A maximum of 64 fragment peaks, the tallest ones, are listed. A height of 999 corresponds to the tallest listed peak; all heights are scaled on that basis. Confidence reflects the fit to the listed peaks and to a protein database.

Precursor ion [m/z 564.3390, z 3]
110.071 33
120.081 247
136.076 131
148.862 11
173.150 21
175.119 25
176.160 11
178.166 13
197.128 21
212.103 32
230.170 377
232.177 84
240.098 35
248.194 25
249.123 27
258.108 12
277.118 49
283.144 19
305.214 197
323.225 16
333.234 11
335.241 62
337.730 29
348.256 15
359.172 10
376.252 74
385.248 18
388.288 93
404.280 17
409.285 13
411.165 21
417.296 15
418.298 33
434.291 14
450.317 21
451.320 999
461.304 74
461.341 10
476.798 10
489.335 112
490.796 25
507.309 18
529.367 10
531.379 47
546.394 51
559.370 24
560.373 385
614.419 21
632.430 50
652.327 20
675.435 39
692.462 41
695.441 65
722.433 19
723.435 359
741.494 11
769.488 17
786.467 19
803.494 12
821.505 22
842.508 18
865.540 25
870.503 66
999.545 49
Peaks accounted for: y1+ (451.320), y3+ (692.462), y4+ (821.505), b1+ (376.252), b2+ (489.335), b3+ (560.373), b4+ (723.435), b5+ (870.503), b6+ (999.545), y1-NH3+ (434.291), y2-H2O+ (546.394), y3-NH3+ (675.435), y4-H2O+ (803.494), a1+ (348.256), a2+ (461.341), a4+ (695.441), a5+ (842.508), int EQ-H2O (240.098), int FE-CO (249.123), int EQ (258.108), int FE (277.118), F immonium (120.081), Y immonium (136.076), tag ion (305.214)
Peptide: (+304.21)-ALAYFEQLK(+304.21) - 99%
Modified residues: a TMTpro tag on the N-terminus and a TMTpro tag on K9
Calculated monoisotopic mass: 1689.9951 Da
Explained intensity: 68%
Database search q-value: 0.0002
Source protein: Exportin-T (Xpot, Q9CRT8)
Location: 21-29
Protein's organism: Mus musculus
Neutral mass: 1689.995 Da
Order taken from the database: Q7-L8

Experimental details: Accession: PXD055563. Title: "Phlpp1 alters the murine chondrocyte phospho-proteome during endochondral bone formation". The sample material stems from Mus musculus. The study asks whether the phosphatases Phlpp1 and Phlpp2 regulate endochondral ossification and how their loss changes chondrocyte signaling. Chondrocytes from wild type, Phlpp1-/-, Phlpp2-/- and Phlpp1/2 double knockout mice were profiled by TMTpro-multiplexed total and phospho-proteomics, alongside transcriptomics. Conditions of this sample: material: chondrocytes; extract: total protein (unenriched); fraction: 05. Proteins were subjected to digestion with trypsin. Note that the instrument was Orbitrap Fusion Lumos.